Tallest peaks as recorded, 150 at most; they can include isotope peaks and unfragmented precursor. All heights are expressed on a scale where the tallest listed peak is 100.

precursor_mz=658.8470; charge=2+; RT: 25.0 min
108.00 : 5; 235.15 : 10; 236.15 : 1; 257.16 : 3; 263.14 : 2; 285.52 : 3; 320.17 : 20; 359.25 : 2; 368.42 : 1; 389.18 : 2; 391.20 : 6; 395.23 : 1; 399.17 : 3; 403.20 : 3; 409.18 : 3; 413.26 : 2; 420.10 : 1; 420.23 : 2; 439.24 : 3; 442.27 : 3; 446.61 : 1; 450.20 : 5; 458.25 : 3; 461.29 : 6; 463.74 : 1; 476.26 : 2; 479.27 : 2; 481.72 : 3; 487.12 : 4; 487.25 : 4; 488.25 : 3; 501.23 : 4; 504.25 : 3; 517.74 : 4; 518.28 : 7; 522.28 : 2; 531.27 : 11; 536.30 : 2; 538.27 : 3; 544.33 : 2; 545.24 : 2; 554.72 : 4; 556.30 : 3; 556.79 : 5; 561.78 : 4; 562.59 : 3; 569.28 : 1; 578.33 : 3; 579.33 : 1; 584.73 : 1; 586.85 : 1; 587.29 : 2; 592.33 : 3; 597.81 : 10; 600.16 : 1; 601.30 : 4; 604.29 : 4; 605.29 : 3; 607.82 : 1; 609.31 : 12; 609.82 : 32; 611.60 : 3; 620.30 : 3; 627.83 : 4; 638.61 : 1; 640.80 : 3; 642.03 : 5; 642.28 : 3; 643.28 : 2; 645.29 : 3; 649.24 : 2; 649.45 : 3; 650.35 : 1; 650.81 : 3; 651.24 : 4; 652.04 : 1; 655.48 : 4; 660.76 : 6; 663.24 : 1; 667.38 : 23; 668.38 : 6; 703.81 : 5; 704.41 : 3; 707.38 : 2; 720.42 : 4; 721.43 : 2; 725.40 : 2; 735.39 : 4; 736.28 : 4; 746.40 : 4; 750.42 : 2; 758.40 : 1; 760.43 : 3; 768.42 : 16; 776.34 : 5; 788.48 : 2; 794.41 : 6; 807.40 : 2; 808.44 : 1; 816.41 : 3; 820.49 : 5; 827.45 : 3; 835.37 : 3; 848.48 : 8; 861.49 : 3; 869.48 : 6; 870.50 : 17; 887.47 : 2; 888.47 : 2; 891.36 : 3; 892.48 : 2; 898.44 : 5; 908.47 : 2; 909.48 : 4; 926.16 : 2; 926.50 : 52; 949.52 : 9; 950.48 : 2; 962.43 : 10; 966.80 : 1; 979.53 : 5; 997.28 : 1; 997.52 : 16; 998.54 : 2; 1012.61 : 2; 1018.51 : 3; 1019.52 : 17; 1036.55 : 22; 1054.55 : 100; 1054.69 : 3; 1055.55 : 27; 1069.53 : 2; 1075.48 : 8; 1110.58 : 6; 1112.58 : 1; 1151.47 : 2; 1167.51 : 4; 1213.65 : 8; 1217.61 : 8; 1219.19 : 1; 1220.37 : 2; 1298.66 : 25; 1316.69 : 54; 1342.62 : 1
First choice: VYGAGTTPLHLTS, probability 99%
Calculated mass: 1315.6772 Da
Share of listed intensity explained: 48%
Bond coverage: 9 of 12
Cleavage: one end was not made by the enzyme
Order not fixed by the main ion series: P8-H10, T12-S13
What each peak is:
y11 1054.55
prec 1316.69
y9 926.50
y11 13C 1055.55
y6 667.38
y11-H2O 1036.55
b3 320.17
b10 997.52
y7 768.42
y12++ 609.31
a2 235.15
y12 1217.61
int PLHL 461.29
b11 1110.58
b4 391.20
y8 869.48
y6 13C 668.38
y10-H2O 979.53
y4-H2O 439.24
b2 263.14
y7-H2O 750.42
y9-H2O 908.47
y9++ 463.74

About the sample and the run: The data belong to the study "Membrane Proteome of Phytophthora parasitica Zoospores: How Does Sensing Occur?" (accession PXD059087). Sampled organism(s): Phytophthora nicotianae. Flagella and cell bodies separated, membrane proteins enriched (Mem-PER kit), SDS-PAGE gel bands trypsin-digested, C18 desalted; nanoElute C18 Aurora column, timsTOF Pro, positive DDA-PASEF, PEAKS label-free quantification. Conditions of this sample: material: zoospore cell body membrane fraction; time: zoospore stage; medium: V8 liquid medium, then 2% water agar for 7 days, zoospores released in water; extract: membrane-enriched (Mem-PER), SDS-PAGE gel band in-gel tryptic digest. Proteins were digested with trypsin. Instrument for these spectra: timsTOF Pro.